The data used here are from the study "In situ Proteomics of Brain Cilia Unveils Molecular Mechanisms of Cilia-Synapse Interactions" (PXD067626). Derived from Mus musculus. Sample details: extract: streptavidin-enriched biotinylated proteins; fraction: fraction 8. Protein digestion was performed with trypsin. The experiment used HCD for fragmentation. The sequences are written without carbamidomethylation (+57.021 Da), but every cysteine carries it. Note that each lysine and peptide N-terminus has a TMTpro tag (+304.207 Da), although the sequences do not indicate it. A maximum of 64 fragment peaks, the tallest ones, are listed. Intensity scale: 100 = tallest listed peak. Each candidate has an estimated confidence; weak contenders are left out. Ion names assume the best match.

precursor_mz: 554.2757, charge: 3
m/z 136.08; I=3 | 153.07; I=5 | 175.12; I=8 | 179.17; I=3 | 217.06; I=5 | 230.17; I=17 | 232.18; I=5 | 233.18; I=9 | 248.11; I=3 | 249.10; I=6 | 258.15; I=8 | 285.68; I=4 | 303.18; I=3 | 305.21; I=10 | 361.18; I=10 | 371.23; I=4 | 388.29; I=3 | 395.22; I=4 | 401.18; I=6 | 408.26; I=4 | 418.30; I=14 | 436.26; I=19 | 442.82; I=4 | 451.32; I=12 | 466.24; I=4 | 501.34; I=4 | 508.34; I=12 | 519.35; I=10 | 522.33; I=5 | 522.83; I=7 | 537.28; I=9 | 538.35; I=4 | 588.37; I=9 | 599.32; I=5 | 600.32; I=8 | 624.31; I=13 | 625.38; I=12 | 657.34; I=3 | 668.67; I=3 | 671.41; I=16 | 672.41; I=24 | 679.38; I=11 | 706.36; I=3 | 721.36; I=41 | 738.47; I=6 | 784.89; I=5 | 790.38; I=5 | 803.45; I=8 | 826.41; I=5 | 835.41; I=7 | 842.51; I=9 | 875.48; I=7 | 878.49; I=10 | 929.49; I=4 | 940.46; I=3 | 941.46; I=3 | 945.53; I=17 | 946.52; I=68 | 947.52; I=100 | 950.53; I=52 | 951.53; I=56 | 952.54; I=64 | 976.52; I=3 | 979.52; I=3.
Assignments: 136.08 is Imm-Y, 175.12 is y(1), 303.18 is y(2), 305.21 is whole tag, 361.18 is y(6)^2, 418.30 is b(1), 466.24 is y(3), 501.34 is b(2)-H2O, 519.35 is b(2), 537.28 is y(4), 624.31 is y(5), 679.38 is b(3), 721.36 is y(6), 826.41 is b(4), 835.41 is y(7), 940.46 is b(5), 941.46 is b(5) isotope
Hits:
  ITCM(ox)NPSAYQR - 0.99
Mods: oxidation on M4
Monoisotopic mass: 1659.8034 Da
Precursor error: +1.2 ppm
Share of listed intensity explained: 20%
Cleavages seen: 10 of 10
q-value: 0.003
Protein match: Versican core protein (Vcan, Q62059)
Protein's organism: Mus musculus
Observed mass: 1659.805 Da
Residues whose order the peaks leave open: none